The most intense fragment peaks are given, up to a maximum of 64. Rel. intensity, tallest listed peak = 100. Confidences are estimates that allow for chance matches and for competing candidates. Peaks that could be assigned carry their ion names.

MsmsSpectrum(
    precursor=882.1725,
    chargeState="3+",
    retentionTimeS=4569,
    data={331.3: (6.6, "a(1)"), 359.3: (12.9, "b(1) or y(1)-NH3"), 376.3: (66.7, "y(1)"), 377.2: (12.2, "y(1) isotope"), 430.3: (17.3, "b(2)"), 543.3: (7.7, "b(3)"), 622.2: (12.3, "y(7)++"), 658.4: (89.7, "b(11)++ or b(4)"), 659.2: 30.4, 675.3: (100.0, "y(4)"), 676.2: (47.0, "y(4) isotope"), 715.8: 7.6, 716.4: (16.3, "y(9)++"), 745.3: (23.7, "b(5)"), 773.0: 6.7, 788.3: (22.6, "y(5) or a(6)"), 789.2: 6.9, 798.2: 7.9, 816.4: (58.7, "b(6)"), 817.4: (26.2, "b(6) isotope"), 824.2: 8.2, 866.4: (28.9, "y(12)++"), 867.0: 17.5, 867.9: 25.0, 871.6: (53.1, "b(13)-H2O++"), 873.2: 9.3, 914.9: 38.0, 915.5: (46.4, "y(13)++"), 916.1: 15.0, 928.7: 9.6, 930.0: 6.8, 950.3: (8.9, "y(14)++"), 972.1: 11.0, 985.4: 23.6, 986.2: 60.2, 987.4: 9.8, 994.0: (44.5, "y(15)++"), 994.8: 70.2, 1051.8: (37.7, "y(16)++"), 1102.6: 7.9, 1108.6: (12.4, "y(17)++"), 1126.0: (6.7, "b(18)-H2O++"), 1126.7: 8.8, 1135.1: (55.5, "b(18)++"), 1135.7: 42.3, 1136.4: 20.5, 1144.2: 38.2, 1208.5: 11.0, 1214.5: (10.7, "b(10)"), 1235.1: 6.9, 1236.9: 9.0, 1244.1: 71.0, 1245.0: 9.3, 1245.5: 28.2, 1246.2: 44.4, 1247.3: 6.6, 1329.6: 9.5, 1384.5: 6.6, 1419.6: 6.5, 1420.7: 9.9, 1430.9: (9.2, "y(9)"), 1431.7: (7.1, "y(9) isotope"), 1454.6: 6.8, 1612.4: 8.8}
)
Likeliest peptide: [TMT6plex]-EALDSAPSTITSK[TMT6plex]PIPSDK[TMT6plex] (99%)
Theoretical neutral mass: 2643.4939 Da
Error: +0.7 ppm
Intensity explained: 54%
Bond coverage: 10 of 18
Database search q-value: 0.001
From protein: Delta-aminolevulinic acid dehydratase (hemB, B1X578)
Measured neutral mass: 2643.496 Da
Residues the ladder does not order: E1-A2, S8-I10, T11-S12, K13-I15, P16-D18

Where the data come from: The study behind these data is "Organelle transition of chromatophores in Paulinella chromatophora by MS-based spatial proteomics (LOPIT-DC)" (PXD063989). The sample was obtained from Paulinella chromatophora. Bead-beating lysis, differential centrifugation into 10 fractions plus lysate; protein aggregation capture with trypsin digestion; TMT 11-plex labelling and pooling; 8 peptide fractions by BioSPE PepFrac tips; Orbitrap Fusion Lumos. Recorded for this sample: material: cells; channels: 10 differential centrifugation fractions plus whole cell lysate. The peptides come from proteins digested with trypsin. Fragment spectra were generated by CID and measured on Orbitrap Fusion Lumos. MS2 resolution: low (0.5 m/z tolerance).